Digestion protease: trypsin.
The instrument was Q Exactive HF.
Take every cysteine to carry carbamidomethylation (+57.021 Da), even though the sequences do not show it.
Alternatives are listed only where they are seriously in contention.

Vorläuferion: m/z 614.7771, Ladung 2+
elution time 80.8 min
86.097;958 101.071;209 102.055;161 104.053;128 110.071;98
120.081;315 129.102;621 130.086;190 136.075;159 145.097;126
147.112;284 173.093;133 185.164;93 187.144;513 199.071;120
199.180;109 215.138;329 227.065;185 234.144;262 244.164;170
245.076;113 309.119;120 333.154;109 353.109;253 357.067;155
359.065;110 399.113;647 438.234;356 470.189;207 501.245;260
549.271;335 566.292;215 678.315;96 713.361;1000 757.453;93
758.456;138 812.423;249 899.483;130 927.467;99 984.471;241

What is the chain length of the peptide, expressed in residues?
Residue count: 11.

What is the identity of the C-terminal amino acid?
Lysine, K.

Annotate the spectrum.
y1+ 147.112
y2+ 234.144
y4+ 438.234
y5+ 566.292
y6+ 713.361
y7+ 812.423
y9+ 984.471
b2+ 245.076
y1-H2O+ 129.102
y1-NH3+ 130.086
y5-NH3+ 549.271
b2-H2O+ 227.065
b4-H2O+ 399.113
a1+ 102.055
internal FQG 333.154
imm Q 101.071
imm F 120.081

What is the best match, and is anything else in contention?
EDGDVFQGFSK
Reliability: confident

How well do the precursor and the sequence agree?
-0.9 ppm, based on a calculated m/z of 614.7777.

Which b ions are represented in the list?
b2.

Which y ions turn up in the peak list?
y1, y2, y4, y5, y6, y7 and y9.

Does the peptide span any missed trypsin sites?
No site was missed.